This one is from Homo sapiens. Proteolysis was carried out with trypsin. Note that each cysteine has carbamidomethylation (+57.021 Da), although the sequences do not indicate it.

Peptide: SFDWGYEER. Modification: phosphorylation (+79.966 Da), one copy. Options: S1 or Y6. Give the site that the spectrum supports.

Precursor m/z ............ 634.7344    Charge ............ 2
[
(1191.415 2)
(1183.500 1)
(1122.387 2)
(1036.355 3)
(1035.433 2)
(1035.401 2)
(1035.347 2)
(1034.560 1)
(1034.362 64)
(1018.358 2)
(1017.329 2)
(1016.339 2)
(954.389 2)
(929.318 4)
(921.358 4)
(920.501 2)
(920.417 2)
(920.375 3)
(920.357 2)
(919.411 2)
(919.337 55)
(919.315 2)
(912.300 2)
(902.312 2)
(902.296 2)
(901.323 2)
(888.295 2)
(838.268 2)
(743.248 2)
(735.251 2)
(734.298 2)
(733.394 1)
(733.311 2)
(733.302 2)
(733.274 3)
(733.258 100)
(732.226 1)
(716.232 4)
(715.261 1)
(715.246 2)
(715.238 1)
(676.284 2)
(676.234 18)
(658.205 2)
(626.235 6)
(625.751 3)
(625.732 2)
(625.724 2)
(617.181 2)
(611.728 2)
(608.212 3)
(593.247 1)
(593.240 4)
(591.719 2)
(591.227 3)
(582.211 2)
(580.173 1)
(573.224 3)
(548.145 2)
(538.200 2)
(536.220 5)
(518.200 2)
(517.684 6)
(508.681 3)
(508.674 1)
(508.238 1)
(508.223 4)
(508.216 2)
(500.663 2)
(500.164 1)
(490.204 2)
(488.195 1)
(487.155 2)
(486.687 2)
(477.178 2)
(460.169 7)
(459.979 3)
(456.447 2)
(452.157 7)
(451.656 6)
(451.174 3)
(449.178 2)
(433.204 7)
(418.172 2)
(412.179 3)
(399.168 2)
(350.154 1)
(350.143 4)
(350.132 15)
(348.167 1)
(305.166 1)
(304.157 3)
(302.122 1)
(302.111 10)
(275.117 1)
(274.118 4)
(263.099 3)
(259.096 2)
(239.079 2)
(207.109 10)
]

y5 at 733.258, y6 at 919.337 and y7 at 1034.362: consistent with Y6, not with S1. It sits on Y6: SFDWGY(+79.97)EER.

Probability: 99%
Peak labels: y2 (304.16) | y3 (433.20) | y4 (676.23) | y5 (733.26) | y6 (919.34) | y6^2 (460.17) | y7 (1034.36) | y7^2 (517.68) | y8^2 (591.23) | b3 (350.13) | b4 (536.22) | b5 (593.24) | y5-H2O (715.25) | y5-NH3 (716.23) | y6-H2O (901.32) | y6-NH3 (902.31) | y6-H2O^2 (451.17) | y6-NH3^2 (451.66) | y7-H2O (1016.34) | y7-NH3 (1017.33) | y7-H2O^2 (508.68) | y8-H2O^2 (582.21) | b4-H2O (518.20) | a2 (207.11) | a4 (508.22) | parent-H2O^2 (625.73) | y6-NH3^2+i (452.16)